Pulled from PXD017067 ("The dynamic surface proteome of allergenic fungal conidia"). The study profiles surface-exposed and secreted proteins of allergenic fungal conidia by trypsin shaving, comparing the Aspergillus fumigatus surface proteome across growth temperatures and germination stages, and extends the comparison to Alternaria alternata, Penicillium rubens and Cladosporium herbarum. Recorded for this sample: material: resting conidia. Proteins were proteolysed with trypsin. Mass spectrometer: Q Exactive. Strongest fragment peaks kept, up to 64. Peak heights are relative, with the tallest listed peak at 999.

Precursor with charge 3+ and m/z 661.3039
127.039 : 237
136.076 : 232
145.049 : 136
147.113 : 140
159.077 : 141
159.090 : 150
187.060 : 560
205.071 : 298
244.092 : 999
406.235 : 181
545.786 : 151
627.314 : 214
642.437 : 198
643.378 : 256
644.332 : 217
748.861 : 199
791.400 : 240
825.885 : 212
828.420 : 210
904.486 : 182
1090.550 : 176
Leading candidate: AGDAGNGADYWISRQEGSK
Reliability: very likely, 90%
Modified residues: none
Calculated monoisotopic mass: 1980.8926 Da
Precursor mass error: -1.4 ppm
Intensity explained: 51%
Source protein: N-acetylglucosaminylphosphatidylinositol deacetylase (AFUA_8G00630, Q4WB08)
Position in protein: 55-73
Neutral mass: 1980.890 Da
Specificity: one end was not made by the enzyme
Explained peaks:
  136.076 imm. Y
  147.113 y1
  159.090 imm. W
  244.092 b3
  545.786 y9²⁺
  627.314 y10²⁺
  748.861 y13²⁺
  791.400 y7
  825.885 y15-NH3²⁺
  904.486 y8